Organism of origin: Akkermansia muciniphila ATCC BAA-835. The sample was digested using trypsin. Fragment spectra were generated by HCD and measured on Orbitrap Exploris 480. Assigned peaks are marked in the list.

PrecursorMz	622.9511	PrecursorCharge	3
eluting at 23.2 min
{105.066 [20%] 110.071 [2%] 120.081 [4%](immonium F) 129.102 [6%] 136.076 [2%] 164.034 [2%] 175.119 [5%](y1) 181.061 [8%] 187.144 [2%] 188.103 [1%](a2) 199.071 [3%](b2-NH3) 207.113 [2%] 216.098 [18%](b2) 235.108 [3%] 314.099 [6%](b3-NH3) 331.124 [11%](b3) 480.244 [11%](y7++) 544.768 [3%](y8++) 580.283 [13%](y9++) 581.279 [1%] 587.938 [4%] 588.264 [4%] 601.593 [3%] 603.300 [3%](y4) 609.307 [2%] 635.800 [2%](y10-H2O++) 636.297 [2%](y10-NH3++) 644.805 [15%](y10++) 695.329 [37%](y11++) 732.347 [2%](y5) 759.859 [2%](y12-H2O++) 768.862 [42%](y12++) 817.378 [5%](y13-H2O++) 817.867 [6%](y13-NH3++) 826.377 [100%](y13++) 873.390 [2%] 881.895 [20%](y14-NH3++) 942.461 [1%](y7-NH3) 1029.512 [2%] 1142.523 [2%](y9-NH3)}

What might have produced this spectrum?
SQDFTEAEAREWQNR, probability 99%

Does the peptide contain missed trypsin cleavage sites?
1 in total, after R10.

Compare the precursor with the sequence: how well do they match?
The calculated value is m/z 622.9504, and the resulting error is +1.2 ppm.

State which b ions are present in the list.
b2 and b3.